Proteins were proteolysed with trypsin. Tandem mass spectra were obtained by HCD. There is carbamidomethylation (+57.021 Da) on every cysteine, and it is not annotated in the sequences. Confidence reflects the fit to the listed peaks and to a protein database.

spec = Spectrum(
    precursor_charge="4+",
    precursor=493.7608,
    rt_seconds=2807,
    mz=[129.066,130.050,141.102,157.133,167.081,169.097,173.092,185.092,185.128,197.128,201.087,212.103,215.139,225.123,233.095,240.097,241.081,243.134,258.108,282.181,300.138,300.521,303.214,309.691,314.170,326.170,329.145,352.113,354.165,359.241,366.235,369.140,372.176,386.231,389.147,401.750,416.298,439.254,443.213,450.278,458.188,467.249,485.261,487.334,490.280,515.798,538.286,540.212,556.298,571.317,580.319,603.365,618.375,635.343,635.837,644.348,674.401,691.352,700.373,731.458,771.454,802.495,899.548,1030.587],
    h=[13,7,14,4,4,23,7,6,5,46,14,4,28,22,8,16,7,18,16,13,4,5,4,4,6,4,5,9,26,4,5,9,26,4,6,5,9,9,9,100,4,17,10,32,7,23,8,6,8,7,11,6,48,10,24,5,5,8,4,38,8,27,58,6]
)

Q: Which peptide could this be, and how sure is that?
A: EIEIAEQEMPALMALRK, near certain, 99%

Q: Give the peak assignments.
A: y8++ 450.28, y8 899.55, y5 618.38, y6 731.46, y4 487.33, a2 215.14, y7 802.50, b3 372.18, b3-H2O 354.17, y11-NH3++ 635.84, y9++ 515.80, PA internal 169.10, b2-H2O 225.12, b2 243.13, b4-H2O 467.25, EQ-H2O internal 240.10, EQ internal 258.11, PA-CO internal 141.10, AE internal 201.09, PAL internal 282.18, y10++ 580.32, b4 485.26, y11-H2O++ 635.34, EIAE internal 443.21, y3 416.30, b5-H2O 538.29, b5 556.30, y10-H2O++ 571.32, AE-CO internal 173.09, QEM internal 389.15, EIA internal 314.17, y9 1030.59, IA internal 185.13, y6++ 366.24, y8+++ 300.52, y7++ 401.75, y11++ 644.35, AEQ internal 329.15, AEQE internal 458.19, MPA internal 300.14, IA-CO internal 157.13, y2 303.21, y5++ 309.69